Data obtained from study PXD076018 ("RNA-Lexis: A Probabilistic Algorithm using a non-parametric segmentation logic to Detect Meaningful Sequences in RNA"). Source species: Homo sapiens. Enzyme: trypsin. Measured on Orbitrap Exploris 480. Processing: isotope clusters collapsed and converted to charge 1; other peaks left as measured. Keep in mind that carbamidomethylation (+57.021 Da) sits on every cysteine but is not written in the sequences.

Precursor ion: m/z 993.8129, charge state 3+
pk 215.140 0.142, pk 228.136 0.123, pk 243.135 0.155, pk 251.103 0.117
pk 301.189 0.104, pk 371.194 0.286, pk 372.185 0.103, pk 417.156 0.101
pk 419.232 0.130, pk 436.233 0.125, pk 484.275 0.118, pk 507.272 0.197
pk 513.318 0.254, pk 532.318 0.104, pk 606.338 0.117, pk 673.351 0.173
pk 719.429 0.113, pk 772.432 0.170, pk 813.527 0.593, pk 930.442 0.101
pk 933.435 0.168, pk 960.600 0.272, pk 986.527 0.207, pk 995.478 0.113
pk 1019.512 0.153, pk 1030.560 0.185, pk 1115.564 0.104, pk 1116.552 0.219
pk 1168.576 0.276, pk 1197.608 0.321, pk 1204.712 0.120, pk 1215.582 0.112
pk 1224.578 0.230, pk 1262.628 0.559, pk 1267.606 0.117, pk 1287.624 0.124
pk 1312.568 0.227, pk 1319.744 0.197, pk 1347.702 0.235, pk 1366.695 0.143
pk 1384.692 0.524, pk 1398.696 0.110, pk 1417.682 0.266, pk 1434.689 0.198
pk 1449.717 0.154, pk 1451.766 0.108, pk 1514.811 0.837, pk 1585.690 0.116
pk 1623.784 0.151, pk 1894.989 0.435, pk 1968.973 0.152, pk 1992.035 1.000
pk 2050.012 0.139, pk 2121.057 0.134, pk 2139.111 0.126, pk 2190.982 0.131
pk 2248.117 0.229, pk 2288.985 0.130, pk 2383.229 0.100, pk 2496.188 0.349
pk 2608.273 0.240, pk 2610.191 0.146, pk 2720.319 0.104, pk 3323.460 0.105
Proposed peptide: IEQLCSGAAYCQ[Deamidated]FMDMLFPGSIALKK (confidence 0.45); IEQLCSGAAYCQFMDMLFPGSIALKK with an M+1 precursor (confidence 0.30)
Measured neutral mass: 2978.417 Da
Fragment ions (top candidate): [(813.527, "y8"), (2496.188, "y22"), (371.194, "b3"), (1168.576, "y21++"), (960.600, "y9"), (1116.552, "y20-NH3++"), (1319.744, "y12"), (243.135, "b2"), (215.140, "a2"), (2050.012, "y17"), (2121.057, "y18"), (1204.712, "y11"), (484.275, "b4"), (2720.319, "y24-NH3"), (930.442, "b9")]